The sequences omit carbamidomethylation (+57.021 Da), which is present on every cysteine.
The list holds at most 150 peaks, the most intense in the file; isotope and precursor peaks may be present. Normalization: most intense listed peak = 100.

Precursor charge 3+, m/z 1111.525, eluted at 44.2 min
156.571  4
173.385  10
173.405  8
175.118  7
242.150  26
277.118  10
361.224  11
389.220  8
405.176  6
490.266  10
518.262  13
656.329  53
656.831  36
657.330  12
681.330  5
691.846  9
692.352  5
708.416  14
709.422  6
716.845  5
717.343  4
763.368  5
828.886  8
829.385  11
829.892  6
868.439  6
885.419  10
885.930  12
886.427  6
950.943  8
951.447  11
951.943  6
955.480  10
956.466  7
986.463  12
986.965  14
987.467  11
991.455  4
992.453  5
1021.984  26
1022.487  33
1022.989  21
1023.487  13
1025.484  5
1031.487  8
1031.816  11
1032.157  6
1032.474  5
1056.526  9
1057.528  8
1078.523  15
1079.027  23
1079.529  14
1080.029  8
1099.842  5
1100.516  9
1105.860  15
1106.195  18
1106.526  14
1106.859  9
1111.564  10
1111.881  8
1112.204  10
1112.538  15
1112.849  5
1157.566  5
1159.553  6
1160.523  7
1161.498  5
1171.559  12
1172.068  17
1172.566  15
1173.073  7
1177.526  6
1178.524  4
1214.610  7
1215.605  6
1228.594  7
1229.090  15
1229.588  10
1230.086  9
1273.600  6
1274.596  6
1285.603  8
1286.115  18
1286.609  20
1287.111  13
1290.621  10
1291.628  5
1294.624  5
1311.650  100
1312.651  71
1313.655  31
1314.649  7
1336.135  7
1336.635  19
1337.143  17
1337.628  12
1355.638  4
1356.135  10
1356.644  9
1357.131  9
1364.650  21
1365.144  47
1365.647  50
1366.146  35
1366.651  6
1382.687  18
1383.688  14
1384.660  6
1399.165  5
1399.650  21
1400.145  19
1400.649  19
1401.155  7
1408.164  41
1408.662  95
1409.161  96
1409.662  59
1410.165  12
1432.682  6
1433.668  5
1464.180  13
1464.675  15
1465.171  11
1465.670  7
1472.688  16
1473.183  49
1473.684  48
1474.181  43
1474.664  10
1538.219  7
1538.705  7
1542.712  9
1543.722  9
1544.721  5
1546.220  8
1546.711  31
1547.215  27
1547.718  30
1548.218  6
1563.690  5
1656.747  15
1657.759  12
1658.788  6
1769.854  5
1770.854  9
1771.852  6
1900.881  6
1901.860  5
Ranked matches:
- AGIFESGTNNWIAAMLNCAPGTTSCPSHLVR (secure, 99%)
Mods: only the fixed ones | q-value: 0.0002 | Precursor neutral mass: 3331.553 Da | Stretches of unproven order: A1-I3, P26-V30
Ions assigned: 175.118 [y1+]; 242.150 [b3+]; 277.118 [internal-FE]; 361.224 [a4+]; 389.220 [b4+]; 490.266 [a5+]; 518.262 [b5+]; 656.329 [y12++]; 656.831 [y12++ isotope]; 657.330 [y12++ 2nd isotope]; 691.846 [y13++]; 692.352 [y13++ isotope]; 708.416 [y6+]; 709.422 [y6+ isotope]; 763.368 [b8+]; 828.886 [y15++]; 829.385 [y15++ isotope]; 829.892 [y15++ 2nd isotope]; 868.439 [y7+]; 885.419 [y16++]; 950.943 [y17++]; 951.447 [y17++ isotope]; 951.943 [y17++ 2nd isotope]; 955.480 [y8+]; 986.463 [y18++]; 986.965 [y18++ isotope]; 987.467 [y18++ 2nd isotope]; 991.455 [b10+]; 992.453 [b10+ isotope]; 1021.984 [y19++]; 1022.487 [y19++ isotope]; 1022.989 [y19++ 2nd isotope]; 1023.487 [y19++ 3rd isotope]; 1056.526 [y9+]; 1057.528 [y9+ isotope]; 1078.523 [y20++]; 1079.027 [y20++ isotope]; 1079.529 [y20++ 2nd isotope]; 1080.029 [y20++ 3rd isotope]; 1105.860 [precursor-NH3+++]; 1106.195 [precursor-NH3+++ isotope]; 1106.526 [precursor-NH3+++ 2nd isotope]; 1106.859 [precursor-NH3+++ 3rd isotope]; 1157.566 [y10+]; 1160.523 [b11-NH3+]; 1171.559 [y21++]; 1172.068 [y21++ isotope]; 1172.566 [y21++ 2nd isotope]; 1173.073 [y21++ 3rd isotope]; 1177.526 [b11+]; 1178.524 [b11+ isotope]; 1214.610 [y11+]; 1215.605 [y11+ isotope]; 1228.594 [y22++]; 1229.090 [y22++ isotope]; 1229.588 [y22++ 2nd isotope]; 1230.086 [y22++ 3rd isotope]; 1273.600 [b12-NH3+]; 1274.596 [b12-NH3+ isotope]; 1285.603 [y23++]; 1286.115 [y23++ isotope]; 1286.609 [y23++ 2nd isotope]; 1287.111 [y23++ 3rd isotope]; 1290.621 [b12+]; 1291.628 [b12+ isotope]; 1294.624 [y12-NH3+]; 1311.650 [y12+]; 1312.651 [y12+ isotope]; 1313.655 [y12+ 2nd isotope]; 1314.649 [y12+ 3rd isotope]; 1336.135 [y24++]; 1336.635 [y24++ isotope]; 1337.143 [y24++ 2nd isotope]; 1355.638 [y25-H2O++]; 1356.135 [y25-NH3++]; 1356.644 [y25-NH3++ isotope]; 1364.650 [y25++]; 1365.144 [y25++ isotope]; 1365.647 [y25++ 2nd isotope]; 1366.146 [y25++ 3rd isotope]; 1382.687 [y13+]; 1383.688 [y13+ isotope]; 1399.165 [y26-H2O++]; 1399.650 [y26-NH3++]; 1400.145 [y26-NH3++ isotope]; 1400.649 [y26-NH3++ 2nd isotope]; 1401.155 [y26-NH3++ 3rd isotope]; 1408.164 [y26++]; 1408.662 [y26++ isotope]; 1409.161 [y26++ 2nd isotope]; 1409.662 [y26++ 3rd isotope]; 1432.682 [b14+]; 1464.180 [y27-NH3++]; 1464.675 [y27-NH3++ isotope]; 1465.171 [y27-NH3++ 2nd isotope]; 1465.670 [y27-NH3++ 3rd isotope]; 1472.688 [y27++]; 1473.183 [y27++ isotope]; 1473.684 [y27++ 2nd isotope]; 1474.181 [y27++ 3rd isotope]; 1542.712 [y14+]; 1543.722 [y14+ isotope]; 1544.721 [y14+ 2nd isotope]; 1546.220 [y28++]; 1546.711 [b15-NH3+]; 1547.718 [b15-NH3+ isotope]; 1656.747 [y15+]; 1657.759 [y15+ isotope]; 1658.788 [b16-H2O+]; 1769.854 [y16+]; 1770.854 [y16+ isotope]; 1771.852 [y16+ 2nd isotope]; 1900.881 [y17+]

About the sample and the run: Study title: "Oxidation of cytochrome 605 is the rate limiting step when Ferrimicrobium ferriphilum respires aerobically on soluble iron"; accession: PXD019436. The sample was taken from Ferrimicrobium acidiphilum DSM 19497. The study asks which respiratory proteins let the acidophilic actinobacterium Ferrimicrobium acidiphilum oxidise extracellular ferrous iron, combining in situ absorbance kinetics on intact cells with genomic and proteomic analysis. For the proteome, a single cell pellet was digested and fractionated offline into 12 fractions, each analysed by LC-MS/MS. Conditions of this sample: run type: fraction series; strain: DSM 19497; material: cells; fraction: basic reverse phase fraction 07. Protease: trypsin. Acquisition: HCD on Orbitrap Fusion.